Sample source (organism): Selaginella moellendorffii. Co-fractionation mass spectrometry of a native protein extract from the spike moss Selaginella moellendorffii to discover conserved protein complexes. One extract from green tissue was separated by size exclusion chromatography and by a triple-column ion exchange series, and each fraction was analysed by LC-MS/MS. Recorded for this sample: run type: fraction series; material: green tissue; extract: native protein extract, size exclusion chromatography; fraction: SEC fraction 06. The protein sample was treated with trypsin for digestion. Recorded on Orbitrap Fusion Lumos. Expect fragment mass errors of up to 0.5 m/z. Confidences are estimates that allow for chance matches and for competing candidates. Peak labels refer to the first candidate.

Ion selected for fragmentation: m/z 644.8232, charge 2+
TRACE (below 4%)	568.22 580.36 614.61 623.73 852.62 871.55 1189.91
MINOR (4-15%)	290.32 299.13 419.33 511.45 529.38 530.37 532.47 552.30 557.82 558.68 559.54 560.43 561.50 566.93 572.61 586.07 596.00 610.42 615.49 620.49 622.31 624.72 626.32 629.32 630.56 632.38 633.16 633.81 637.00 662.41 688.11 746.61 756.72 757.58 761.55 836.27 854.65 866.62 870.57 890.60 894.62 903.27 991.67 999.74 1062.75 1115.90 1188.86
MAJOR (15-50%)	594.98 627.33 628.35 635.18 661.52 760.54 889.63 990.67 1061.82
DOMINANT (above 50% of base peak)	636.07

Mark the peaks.
y2 290.32, y3 419.33, b6-H2O 511.45, b6 529.38, y4 532.47, y10²⁺ 566.93, b7-H2O 610.42, prec-H2O²⁺ 636.07, y5 661.52, y5 isotope 662.41, b8 757.58, y6 760.54, y6 isotope 761.55, b9-H2O 852.62, b9 870.57, y7 889.63, y7 isotope 890.60, y8 990.67, y8 isotope 991.67, b10 999.74, y9 1061.82, y9 isotope 1062.75

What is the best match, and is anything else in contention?
VGAATEVELEDR (0.99)

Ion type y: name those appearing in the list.
y2, y3, y4, y5, y6, y7, y8, y9 and y10.